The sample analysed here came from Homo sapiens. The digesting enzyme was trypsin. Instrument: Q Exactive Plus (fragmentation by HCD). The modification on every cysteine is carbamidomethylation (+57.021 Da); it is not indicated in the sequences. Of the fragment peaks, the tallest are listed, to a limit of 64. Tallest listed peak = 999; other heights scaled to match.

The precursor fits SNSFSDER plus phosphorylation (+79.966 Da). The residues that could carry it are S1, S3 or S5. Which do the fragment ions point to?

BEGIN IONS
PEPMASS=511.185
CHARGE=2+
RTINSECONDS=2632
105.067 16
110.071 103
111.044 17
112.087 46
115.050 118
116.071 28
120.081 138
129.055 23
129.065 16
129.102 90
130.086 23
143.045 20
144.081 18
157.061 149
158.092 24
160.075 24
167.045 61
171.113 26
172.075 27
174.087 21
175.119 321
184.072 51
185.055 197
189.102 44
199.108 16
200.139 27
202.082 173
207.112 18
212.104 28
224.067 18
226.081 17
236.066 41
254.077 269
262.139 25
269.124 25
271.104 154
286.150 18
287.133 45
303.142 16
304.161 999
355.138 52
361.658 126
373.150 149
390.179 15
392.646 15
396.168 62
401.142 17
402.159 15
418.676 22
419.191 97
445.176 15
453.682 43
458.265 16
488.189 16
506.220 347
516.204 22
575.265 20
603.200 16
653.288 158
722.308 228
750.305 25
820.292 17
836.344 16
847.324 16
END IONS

The position is S3, as in SNS(+79.97)FSDER. The assignment to S3 agrees with b2 at 202.082 and y6 at 820.292, while the assignment to S1 does not. Evidence: y4 at 506.220 and y5 at 653.288. Fits S3. Does not fit S5.

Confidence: 0.99
Peak labels:
| m/z | ion |
|---|---|
| 112.087 | Imm-R-NH3 |
| 120.081 | Imm-F |
| 158.092 | y1-NH3 |
| 174.087 | a2 |
| 175.119 | y1 |
| 184.072 | b2-H2O |
| 185.055 | b2-NH3 |
| 202.082 | b2 |
| 271.104 | b3-H3PO4 |
| 286.150 | y2-H2O |
| 287.133 | y2-NH3 |
| 304.161 | y2 |
| 361.658 | y6-H3PO4 2+ |
| 402.159 | y3-NH3 |
| 418.676 | y7-H3PO4 2+ |
| 419.191 | y3 |
| 506.220 | y4 |
| 653.288 | y5 |
| 722.308 | y6-H3PO4 |
| 820.292 | y6 |